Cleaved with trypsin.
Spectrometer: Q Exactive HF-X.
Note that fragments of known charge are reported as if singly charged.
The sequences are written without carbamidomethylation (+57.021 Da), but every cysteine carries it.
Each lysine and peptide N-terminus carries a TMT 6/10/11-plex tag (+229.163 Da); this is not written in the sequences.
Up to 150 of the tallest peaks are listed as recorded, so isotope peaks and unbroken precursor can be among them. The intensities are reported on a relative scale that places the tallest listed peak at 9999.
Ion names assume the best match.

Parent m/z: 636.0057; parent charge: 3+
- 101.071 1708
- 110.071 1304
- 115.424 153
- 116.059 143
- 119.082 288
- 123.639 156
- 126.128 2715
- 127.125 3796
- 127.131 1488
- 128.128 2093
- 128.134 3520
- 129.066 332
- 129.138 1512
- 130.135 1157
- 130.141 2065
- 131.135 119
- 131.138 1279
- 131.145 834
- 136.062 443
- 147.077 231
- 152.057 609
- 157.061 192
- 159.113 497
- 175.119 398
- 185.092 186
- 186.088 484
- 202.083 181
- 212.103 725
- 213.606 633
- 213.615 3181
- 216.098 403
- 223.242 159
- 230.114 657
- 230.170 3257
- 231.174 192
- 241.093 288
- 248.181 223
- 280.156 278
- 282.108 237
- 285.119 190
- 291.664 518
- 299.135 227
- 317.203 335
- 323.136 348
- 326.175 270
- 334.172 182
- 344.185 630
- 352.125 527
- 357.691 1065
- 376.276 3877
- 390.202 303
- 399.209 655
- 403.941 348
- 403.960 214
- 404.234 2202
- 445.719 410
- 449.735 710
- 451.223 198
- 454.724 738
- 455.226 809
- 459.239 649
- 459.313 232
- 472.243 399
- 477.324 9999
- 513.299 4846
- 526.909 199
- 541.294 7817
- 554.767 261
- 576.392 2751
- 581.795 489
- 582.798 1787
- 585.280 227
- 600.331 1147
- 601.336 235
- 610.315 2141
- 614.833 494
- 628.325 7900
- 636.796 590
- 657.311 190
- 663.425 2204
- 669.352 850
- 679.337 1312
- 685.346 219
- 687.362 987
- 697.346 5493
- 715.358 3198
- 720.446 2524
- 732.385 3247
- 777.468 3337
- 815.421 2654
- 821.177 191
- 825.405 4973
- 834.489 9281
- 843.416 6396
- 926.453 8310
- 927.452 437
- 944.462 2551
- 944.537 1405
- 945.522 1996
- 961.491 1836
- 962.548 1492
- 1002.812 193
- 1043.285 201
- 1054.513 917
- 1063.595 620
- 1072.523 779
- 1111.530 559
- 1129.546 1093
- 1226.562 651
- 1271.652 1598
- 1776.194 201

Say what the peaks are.
immonium Q at 101.071; immonium H at 110.071; reporter at 126.128; reporter at 127.125; reporter at 127.131; reporter at 128.128; reporter at 128.134; reporter at 129.138; reporter at 130.135; reporter at 130.141; reporter at 131.135; reporter at 131.138; reporter at 131.145; internal QG at 186.088; internal GGS at 202.083; internal QT-18 at 212.103; internal SQ at 216.098; internal QT at 230.114; intact tag at 230.170; intact tag 13C at 231.174; b1 at 317.203; y1 at 376.276; b2 at 404.234; y2-18 at 459.313; y2 at 477.324; a3 at 513.299; b3 at 541.294; y3 at 576.392; a4 at 600.331; a4 13C at 601.336; b4-18 at 610.315; b4 at 628.325; y4 at 663.425; a5 at 687.362; b5-18 at 697.346; b5 at 715.358; y5 at 720.446; y6 at 777.468; a6 at 815.421; b6-18 at 825.405; y7 at 834.489; b6 at 843.416; b7-18 at 926.453; b7-18 13C at 927.452; b7 at 944.462; y8-18 at 944.537; y8-17 at 945.522; y8 at 962.548; b8-18 at 1054.513; y9 at 1063.595; b8 at 1072.523; b9-18 at 1111.530; b9 at 1129.546; b11-17 at 1226.562

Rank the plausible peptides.
SSHSSQTQGGGSVTK
Conf.: secure, 99%

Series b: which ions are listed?
b1, b2, b3, b4, b5, b6, b7, b8 and b9.

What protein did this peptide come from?
Prelamin-A/C (LMNA, P02545), residues 403 to 417.

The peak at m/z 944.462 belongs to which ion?
The peak at m/z 944.462 is b7: the first 7 residues (SSHSSQT), charge 1+.